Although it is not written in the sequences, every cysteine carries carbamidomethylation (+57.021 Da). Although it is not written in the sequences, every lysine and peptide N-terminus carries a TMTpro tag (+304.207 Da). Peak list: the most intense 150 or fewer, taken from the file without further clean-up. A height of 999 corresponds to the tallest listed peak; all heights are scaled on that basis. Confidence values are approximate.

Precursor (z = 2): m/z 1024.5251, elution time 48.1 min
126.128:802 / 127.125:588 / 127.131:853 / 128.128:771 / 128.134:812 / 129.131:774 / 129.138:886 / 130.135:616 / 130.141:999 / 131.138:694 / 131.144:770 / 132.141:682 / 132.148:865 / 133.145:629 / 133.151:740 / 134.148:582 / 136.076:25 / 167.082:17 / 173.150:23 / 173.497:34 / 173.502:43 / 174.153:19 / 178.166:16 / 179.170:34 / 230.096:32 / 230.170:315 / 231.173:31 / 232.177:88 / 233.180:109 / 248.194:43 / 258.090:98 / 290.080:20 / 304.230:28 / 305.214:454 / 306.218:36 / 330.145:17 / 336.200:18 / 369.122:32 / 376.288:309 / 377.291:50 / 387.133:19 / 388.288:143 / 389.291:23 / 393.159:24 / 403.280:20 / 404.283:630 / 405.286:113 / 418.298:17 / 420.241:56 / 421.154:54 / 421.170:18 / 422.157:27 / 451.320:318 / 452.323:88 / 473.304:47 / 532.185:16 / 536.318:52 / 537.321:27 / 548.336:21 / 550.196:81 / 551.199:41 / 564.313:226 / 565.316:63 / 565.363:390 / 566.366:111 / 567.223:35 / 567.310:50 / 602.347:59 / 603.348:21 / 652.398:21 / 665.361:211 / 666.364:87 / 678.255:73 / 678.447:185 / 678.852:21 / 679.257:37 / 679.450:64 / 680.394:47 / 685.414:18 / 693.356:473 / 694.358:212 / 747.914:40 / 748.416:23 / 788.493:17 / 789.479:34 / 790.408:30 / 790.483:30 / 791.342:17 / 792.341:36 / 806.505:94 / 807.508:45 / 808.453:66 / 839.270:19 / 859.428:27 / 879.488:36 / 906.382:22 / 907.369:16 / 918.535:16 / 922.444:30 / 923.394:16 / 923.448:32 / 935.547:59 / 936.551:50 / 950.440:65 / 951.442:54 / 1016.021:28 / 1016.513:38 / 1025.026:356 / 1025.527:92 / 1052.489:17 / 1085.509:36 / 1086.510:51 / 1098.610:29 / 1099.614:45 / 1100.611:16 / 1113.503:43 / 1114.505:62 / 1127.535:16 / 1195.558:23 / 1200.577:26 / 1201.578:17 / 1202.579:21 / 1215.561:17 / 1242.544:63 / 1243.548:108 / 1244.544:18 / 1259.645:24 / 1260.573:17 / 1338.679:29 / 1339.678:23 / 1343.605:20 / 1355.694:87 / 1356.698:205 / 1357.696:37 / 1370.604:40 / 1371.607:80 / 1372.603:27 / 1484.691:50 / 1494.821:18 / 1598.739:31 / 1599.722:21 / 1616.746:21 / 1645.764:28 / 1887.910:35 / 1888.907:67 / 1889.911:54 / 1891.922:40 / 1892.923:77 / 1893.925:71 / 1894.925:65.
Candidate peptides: {"VCEPCYEQLNK": "almost certain"}
Mods: only the fixed ones; Formula: C76[13C]14H144N18[15N]4O27S2; Monoisotopic mass: 2047.0364 Da; Precursor mass error: -0.4 ppm; Backbone bonds with an ion: 10 of 10; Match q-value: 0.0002; Taxon: Rattus norvegicus; Stretches of unproven order: none
Peak annotations:
451.320: y1
565.363: y2
678.447: y3
806.505: y4
935.547: y5
1098.610: y6
1355.694: y8
404.283: b1
564.313: b2
693.356: b3
790.408: b4
950.440: b5
1113.503: b6
1242.544: b7
1370.604: b8
548.336: y2-NH3
788.493: y4-H2O
789.479: y4-NH3
1338.679: y8-NH3
376.288: a1
536.318: a2
665.361: a3
922.444: a5
1085.509: a6
230.096: internal-PC-CO
258.090: internal-PC
290.080: internal-CE
369.122: internal-CEP-H2O
387.133: internal-CEP
421.154: internal-PCY
421.170: internal-YEQ
550.196: internal-EPCY
678.255: internal-PCYEQ
791.342: internal-PCYEQL
136.076: immonium Y
305.214: cleaved tag
126.128: reporter ion
127.125: reporter ion
127.131: reporter ion
128.128: reporter ion
128.134: reporter ion
129.131: reporter ion
129.138: reporter ion
130.135: reporter ion
130.141: reporter ion
131.138: reporter ion
131.144: reporter ion
132.141: reporter ion
132.148: reporter ion
133.145: reporter ion
133.151: reporter ion
134.148: reporter ion
306.218: cleaved tag iso1
377.291: a1 iso1
405.286: b1 iso1
422.157: internal-PCY iso1
452.323: y1 iso1
537.321: a2 iso1
551.199: internal-EPCY iso1
565.316: b2 iso1
566.366: y2 iso1
666.364: a3 iso1
679.257: internal-PCYEQ iso1
679.450: y3 iso1
694.358: b3 iso1
790.483: y4-NH3 iso1
807.508: y4 iso1
923.448: a5 iso1
936.551: y5 iso1
951.442: b5 iso1
1339.678: y8-NH3 iso1

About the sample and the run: The material is from Rattus norvegicus. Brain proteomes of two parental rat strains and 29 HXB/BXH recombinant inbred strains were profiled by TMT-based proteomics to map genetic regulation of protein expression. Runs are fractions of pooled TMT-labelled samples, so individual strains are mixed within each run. Sample conditions: material: whole brain. Digestion protease: trypsin. Instrument and fragmentation method: Orbitrap Fusion, HCD.